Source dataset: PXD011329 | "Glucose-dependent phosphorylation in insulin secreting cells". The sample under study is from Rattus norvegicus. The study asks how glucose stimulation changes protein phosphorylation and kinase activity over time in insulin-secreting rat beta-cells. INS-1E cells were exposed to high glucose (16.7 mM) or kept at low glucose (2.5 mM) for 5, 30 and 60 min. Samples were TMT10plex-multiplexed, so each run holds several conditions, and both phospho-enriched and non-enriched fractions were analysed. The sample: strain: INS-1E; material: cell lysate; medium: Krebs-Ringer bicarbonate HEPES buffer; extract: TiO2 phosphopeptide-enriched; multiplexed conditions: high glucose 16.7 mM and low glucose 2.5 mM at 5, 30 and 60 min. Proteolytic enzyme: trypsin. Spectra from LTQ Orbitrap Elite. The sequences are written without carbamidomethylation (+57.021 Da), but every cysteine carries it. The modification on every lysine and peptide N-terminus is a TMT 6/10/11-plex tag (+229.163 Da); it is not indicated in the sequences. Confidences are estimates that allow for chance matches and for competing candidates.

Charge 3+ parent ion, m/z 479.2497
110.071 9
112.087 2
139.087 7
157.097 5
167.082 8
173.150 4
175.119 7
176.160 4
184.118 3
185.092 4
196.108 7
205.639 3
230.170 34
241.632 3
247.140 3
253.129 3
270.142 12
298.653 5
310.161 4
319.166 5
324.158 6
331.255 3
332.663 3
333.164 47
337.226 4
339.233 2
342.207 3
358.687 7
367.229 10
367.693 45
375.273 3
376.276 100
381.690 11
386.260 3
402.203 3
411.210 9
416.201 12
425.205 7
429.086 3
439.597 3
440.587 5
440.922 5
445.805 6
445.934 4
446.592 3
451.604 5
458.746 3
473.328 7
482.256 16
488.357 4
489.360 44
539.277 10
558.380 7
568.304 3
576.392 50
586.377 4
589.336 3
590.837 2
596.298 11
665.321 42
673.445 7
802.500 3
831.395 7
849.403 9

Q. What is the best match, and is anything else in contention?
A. HDGGS(+79.97)PSIK
How sure: 99%

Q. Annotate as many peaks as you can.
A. imm. H 110.071, internal-PS-CO 157.097, internal-PS-H2O 167.082, b1++ 184.118, internal-PS 185.092, whole tag 230.170, b2++ 241.632, b3++ 270.142, b4++ 298.653, b5-H3PO4++ 333.164, y4++ 337.226, a1+ 339.233, b1+ 367.229, y1+ 376.276, b6-H3PO4++ 381.690, b7-H3PO4++ 425.205, parent-H3PO4+++ 446.592, b2+ 482.256, y2+ 489.360, b3+ 539.277, y3-H2O+ 558.380, a4+ 568.304, y3+ 576.392, b4+ 596.298, b5-H3PO4+ 665.321, y4+ 673.445, b7-H3PO4+ 849.403